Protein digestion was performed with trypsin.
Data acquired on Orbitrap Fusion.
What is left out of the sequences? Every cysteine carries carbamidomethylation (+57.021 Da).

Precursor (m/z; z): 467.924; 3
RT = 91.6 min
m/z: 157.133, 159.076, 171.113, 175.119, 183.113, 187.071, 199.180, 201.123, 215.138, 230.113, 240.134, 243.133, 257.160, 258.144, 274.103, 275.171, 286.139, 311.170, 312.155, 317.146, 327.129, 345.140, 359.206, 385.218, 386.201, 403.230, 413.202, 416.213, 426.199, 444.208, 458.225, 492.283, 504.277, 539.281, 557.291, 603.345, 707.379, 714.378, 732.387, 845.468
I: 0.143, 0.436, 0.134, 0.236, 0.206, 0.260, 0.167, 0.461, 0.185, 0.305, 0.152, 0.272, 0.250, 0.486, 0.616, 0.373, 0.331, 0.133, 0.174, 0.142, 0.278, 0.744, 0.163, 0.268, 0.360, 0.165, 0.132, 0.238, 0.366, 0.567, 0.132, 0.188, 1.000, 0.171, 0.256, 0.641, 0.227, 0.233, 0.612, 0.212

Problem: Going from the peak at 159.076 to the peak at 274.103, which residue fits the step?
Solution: The gap is 115.027, which matches aspartate (D), residue mass 115.027.

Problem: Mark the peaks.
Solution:
mz,ion
504.28,y4
345.14,b4
603.35,y5
274.10,b3
732.39,y6
444.21,b5
258.14,y2-17
201.12,int VT
159.08,b2
275.17,y2
426.20,b5-18
386.20,y3-17
286.14,int DAV
230.11,int TQ
327.13,b4-18
243.13,int LE
385.22,y3-18
187.07,int AD
557.29,b6
257.16,y2-18
416.21,a5
714.38,y6-18
845.47,y7
183.11,int VT-18
215.14,int LE-28
539.28,b6-18
403.23,y3
317.15,a4
171.11,int AV
458.23,int EVTQ

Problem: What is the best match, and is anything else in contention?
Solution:
  SADAVLLEVTQQK: 0.99

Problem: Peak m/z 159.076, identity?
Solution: Ion b2 is the peak at m/z 159.076: the first 2 residues (SA), charge 1+.

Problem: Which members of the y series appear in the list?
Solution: y2, y3, y4, y5, y6 and y7.

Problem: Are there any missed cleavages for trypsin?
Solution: It has none.

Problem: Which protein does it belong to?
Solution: GumN family protein (SPO3145, Q5LNQ8, Ruegeria pomeroyi), residues 99 to 111.